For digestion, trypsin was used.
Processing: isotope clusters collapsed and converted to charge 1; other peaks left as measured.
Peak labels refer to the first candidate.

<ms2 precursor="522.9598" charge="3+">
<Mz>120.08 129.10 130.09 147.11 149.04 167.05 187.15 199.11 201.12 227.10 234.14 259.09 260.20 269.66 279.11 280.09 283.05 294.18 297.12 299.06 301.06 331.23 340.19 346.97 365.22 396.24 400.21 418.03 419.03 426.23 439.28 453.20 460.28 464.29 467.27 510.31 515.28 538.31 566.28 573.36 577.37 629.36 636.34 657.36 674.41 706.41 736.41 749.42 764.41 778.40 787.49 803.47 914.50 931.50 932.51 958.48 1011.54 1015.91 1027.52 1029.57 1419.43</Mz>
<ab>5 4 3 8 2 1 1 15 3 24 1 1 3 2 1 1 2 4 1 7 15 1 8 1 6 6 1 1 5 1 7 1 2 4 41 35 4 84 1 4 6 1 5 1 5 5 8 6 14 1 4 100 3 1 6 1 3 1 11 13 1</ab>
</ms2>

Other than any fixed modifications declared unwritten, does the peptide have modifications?
None.

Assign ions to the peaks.
147.11 is y1 | 294.18 is y2 | 365.22 is y3 | 464.29 is y4 | 577.37 is y5 | 706.41 is y6 | 803.47 is y7 | 932.51 is y8 | 1029.57 is y9 | 515.28 is y9 2+ | 396.24 is b4 | 467.27 is b5 | 234.14 is b5 2+ | 538.31 is b6 | 269.66 is b6 2+ | 764.41 is b8 | 129.10 is y1-H2O | 130.09 is y1-NH3 | 914.50 is y8-H2O | 1011.54 is y9-H2O | 439.28 is a5 | 510.31 is a6 | 736.41 is a8 | 199.11 is int PE-CO | 227.10 is int PE | 340.19 is int PEL | 453.20 is int PEPE | 566.28 is int PEPEL | 657.36 is int PELVAF | 120.08 is imm. F

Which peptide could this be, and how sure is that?
RAPAAAPEPELVAFK (confidence 0.99)

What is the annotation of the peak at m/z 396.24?
The m/z 396.24 peak is b4, meaning the first 4 residues (RAPA), charge 1+.

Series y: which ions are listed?
y1, y2, y3, y4, y5, y6, y7, y8 and y9.

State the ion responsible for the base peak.
Identity of m/z 803.47: y7 - the last 7 residues (PELVAFK), charge 1+.

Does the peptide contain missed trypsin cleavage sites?
1 found, after R1.